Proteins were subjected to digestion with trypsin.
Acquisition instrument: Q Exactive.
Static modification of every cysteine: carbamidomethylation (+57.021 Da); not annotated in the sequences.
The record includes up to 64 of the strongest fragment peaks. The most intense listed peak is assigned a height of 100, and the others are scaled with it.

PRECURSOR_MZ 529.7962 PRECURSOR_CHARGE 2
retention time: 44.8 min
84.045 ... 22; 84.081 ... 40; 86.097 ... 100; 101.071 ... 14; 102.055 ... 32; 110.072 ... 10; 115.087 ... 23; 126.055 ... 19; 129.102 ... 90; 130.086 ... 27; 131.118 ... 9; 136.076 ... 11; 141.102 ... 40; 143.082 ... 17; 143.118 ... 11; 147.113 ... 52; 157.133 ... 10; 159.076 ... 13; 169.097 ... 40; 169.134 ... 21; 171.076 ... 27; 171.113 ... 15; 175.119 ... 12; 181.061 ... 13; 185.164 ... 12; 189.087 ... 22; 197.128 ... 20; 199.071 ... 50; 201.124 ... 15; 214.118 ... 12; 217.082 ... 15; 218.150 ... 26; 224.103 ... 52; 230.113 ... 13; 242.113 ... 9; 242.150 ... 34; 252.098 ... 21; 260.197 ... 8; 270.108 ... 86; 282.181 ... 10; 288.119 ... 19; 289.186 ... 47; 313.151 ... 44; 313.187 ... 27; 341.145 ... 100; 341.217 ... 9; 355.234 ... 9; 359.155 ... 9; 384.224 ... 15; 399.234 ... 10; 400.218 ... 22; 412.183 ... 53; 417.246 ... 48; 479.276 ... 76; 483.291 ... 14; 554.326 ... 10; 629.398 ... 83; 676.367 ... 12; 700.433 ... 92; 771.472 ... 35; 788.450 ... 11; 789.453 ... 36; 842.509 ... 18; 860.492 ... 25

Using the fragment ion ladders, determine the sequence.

The precursor ion at m/z 529.7962 carries charge 2+, so its neutral mass is 1057.578 Da.

Starting from water plus a proton (19.018), the y series reads from the C-terminus:
y1 147.113: +128.095 = K
y2 218.150: +71.037 = A
y3 289.186: +71.036 = A
y4 417.246: +128.060 = Q
y6 629.398: +212.152 = a mass that would fit L/I + V
y7 700.433: +71.035 = A
y8 771.472: +71.039 = A
y9 842.509: +71.037 = A
MH+ exceeds the last y ion by 216.08, corresponding to a mass that would fit D + T, or E + S

b ions in order from the N-terminus, measured from a proton (1.007):
b2 217.082: +216.075 = a mass that would fit D + T, or E + S
b3 288.119: +71.037 = A
b4 359.155: +71.036 = A

So far the sequence reads [216.075 Da]AAA[212.152 Da]QAAK, with masses in place of the unread parts.

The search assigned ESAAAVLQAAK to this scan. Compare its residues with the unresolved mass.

216.075 = ES (calculated 216.075)
212.152 = VL (calculated 212.152)
Whole peptide: calculated 1057.577 Da, measured 1057.578.

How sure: 0.99
Ions assigned: imm. L/I at 86.097, b4-H2O at 341.145, y7 at 700.433, y1-H2O at 129.102, b3-H2O at 270.108, y6 at 629.398, b5-H2O at 412.183, y1 at 147.113, b2-H2O at 199.071, y4 at 417.246, y3 at 289.186, imm. K-NH3 at 84.081, y8 at 771.472, int. LQ at 242.150, a1 at 102.055, int. LQA at 313.187, y1-NH3 at 130.086, y2 at 218.150, int. AA-CO at 115.087, a2 at 189.087, y4-NH3 at 400.218, imm. E-H2O at 84.045, b3 at 288.119, y9 at 842.509, int. AA at 143.082, b2 at 217.082, int. AV at 171.113, int. LQAA at 384.224, y2-NH3 at 201.124, imm. Q at 101.071, int. SAA at 230.113, int. SA at 159.076, int. AAA at 214.118, int. AV-CO at 143.118, y4-H2O at 399.234, int. VLQ at 341.217, int. AAVL at 355.234, b4 at 359.155